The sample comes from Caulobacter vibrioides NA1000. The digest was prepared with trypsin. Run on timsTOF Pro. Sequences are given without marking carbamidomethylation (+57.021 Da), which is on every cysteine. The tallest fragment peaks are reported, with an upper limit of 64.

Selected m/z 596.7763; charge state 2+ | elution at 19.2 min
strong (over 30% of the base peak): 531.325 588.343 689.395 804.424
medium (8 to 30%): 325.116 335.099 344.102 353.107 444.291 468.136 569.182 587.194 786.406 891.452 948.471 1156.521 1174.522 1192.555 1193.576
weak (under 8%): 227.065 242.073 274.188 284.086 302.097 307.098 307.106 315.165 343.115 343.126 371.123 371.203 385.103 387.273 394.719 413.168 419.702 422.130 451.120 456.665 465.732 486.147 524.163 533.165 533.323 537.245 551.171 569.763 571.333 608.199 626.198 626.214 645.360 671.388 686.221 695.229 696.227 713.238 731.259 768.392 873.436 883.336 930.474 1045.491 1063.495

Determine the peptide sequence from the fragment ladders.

The precursor's neutral mass is 1191.538 Da, given m/z 596.7763 and charge 2+.

y series, C-terminal end first, starting from the mass of water plus a proton (19.018):
y2 274.188: +255.170 = possibly R + V (order not shown)
y3 387.273: +113.085 = L/I
y4 444.291: +57.018 = G
y5 531.325: +87.034 = S
y6 588.343: +57.018 = G
y7 689.395: +101.052 = T
y8 804.424: +115.029 = a gap consistent with D
y9 891.452: +87.028 = S
y10 948.471: +57.019 = G
y11 1063.495: +115.024 = D
From the end of the y ladder to the whole peptide (MH+): 129.05 = E

Partial sequence: EDGS[115.029]TGSGL[255.170]. L = Leu or Ile.

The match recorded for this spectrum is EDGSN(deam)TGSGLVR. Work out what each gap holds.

115.029 = N(deam) (calculated 115.027)
255.170 = VR (calculated 255.170)
The peptide's calculated mass is 1191.537 Da.

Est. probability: 99%
Fragment assignments:
m/z 588.343: y6
m/z 689.395: y7
m/z 804.424: y8
m/z 531.325: y5
m/z 587.194: b6-H2O
m/z 948.471: y10
m/z 444.291: y4
m/z 891.452: y9
m/z 786.406: y8-H2O
m/z 465.732: y10-H2O++
m/z 486.147: b5-H2O
m/z 274.188: y2
m/z 371.123: b4-H2O
m/z 671.388: y7-H2O
m/z 1045.491: y11-H2O
m/z 302.097: b3
m/z 315.165: internal GSGL
m/z 873.436: y9-H2O
m/z 227.065: b2-H2O
m/z 1063.495: y11
m/z 387.273: y3
m/z 284.086: b3-H2O
m/z 731.259: b8-H2O
m/z 930.474: y10-H2O